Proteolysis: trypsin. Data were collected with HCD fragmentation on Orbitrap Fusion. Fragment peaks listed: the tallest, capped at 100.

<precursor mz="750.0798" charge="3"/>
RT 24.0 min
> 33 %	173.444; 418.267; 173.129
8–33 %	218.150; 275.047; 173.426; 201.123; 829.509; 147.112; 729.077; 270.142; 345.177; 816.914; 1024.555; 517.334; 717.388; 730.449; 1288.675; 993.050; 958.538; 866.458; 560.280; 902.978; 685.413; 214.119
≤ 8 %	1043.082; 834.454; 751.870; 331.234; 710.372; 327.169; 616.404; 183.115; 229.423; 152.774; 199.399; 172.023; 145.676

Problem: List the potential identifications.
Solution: VTSGVKLM[+15.9949]KTNDEVNVVSIAK - almost certain, 99%

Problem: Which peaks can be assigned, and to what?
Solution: y(1) at 147.112, a(2) at 173.129, b(2)-H2O at 183.115, b(2) at 201.123, internal-VN at 214.119, y(2) at 218.150, b(3)-H2O at 270.142, b(4)-H2O at 327.169, y(3) at 331.234, b(4) at 345.177, y(4) at 418.267, y(5) at 517.334, y(6) at 616.404, b(7) at 685.413, b(13) 2+ at 710.372, y(7) at 730.449, b(15) 2+ at 816.914, y(8) at 829.509, b(16) 2+ at 866.458, y(19) 2+ at 1024.555, y(12) at 1288.675